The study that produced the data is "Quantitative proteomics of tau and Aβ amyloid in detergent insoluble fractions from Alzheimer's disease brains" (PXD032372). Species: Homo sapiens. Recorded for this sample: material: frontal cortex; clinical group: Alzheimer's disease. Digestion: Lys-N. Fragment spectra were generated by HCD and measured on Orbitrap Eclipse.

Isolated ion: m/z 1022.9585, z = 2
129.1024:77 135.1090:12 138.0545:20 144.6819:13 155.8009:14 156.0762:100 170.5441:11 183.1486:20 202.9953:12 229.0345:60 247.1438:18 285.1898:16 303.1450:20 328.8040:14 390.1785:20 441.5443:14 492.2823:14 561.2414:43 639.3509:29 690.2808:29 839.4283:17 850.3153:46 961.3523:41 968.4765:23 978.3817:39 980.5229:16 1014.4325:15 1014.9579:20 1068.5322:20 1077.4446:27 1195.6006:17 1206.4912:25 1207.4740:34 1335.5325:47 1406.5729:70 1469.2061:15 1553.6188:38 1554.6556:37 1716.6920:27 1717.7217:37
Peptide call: KTVYFAEEVQC[Carbamidomethyl]EGNSFH (0.99)
Mods: carbamidomethylation on C11 | Bond coverage: 13 of 16 | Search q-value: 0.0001 | Source protein: Cysteine and glycine-rich protein 1 (CSRP1, P21291) | Protein positions: 15-31 | Organism: Homo sapiens | Precursor neutral mass: 2043.902 Da | Residues the ladder does not order: K1-V3, G13-N14
Peak labels: y_1 (156.0762); y_2 (303.1450); y_3 (390.1785); b_4 (492.2823); y_5 (561.2414); b_5 (639.3509); y_6 (690.2808); b_7 (839.4283); y_7 (850.3153); y_8-NH3 (961.3523); b_8 (968.4765); y_8 (978.3817); precursor-NH3++ (1014.4325); y_9 (1077.4446); b_10 (1195.6006); y_10 (1206.4912); y_11 (1335.5325); y_12 (1406.5729); y_13 (1553.6188); y_14 (1716.6920)